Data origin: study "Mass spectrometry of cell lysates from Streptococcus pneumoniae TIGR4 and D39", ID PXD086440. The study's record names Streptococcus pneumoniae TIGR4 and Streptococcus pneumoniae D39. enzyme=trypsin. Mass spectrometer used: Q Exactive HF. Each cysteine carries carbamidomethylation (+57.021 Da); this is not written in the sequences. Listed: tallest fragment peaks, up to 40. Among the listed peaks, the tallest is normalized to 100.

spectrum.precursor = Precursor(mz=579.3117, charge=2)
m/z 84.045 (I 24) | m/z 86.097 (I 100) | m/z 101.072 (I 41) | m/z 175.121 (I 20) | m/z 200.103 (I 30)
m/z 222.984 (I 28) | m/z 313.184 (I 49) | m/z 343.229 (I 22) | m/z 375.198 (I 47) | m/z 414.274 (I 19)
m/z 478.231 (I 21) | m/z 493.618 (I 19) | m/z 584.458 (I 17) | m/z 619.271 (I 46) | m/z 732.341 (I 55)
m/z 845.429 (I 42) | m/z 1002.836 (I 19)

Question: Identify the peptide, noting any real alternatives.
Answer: IAQLIEDAER, very strong

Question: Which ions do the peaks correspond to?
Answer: {"immonium E-H2O": 84.045, "immonium L/I": 86.097, "immonium Q": 101.072, "y1": 175.121, "internal AQ": 200.103, "b3": 313.184, "y3": 375.198, "y5": 619.271, "y6": 732.341, "y7": 845.429}

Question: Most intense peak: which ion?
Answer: The identity of the m/z 86.097 peak is immonium L/I: the immonium ion of leucine or isoleucine.

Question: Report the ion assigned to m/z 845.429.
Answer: The ion y7 gives the peak at m/z 845.429; it corresponds to the last 7 residues (LIEDAER), charge 1+.

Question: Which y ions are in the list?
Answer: y1, y3, y5, y6 and y7.